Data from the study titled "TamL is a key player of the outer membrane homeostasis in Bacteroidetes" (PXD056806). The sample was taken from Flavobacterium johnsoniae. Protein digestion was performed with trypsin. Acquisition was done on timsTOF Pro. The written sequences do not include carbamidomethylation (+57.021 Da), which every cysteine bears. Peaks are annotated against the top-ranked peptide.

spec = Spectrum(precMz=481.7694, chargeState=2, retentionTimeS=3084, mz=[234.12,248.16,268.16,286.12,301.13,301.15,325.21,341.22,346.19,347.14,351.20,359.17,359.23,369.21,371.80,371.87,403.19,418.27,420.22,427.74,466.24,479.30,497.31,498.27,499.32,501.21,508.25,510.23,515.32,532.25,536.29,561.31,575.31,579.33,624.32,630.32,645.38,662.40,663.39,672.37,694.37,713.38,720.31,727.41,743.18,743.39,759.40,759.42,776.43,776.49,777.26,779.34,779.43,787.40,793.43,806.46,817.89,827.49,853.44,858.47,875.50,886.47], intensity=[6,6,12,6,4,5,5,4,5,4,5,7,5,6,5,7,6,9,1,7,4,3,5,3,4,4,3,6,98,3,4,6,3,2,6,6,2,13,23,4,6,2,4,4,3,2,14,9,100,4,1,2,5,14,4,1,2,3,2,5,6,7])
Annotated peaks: 248.16 y2 +TK | 418.27 y4 +GL | 515.32 y5 +P | 662.40 y6 +F | 776.43 y7 +N | 875.50 y8 +V | 301.15 b3 +SVN | 497.31 y5-H2O | 759.40 y7-NH3 | 858.47 y8-NH3 | 369.21 internal PGLT
ID: SVNFPGLTK
Confidence: 99%
Modifications: none | Molecular formula: C44H71N11O13 | Calculated mass: 961.5233 Da | Mass error: +1.0 ppm | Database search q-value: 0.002 | From protein: Dipeptidyl aminopeptidase/acylaminoacyl peptidase (SAMN05444388_111135, A0A1M5THK4) | Protein positions: 298-306 | Taxon: Flavobacterium johnsoniae | Precursor neutral mass: 961.524 Da | Peptide ends: one end was not made by the enzyme | Stretches of unproven order: G6-L7, T8-K9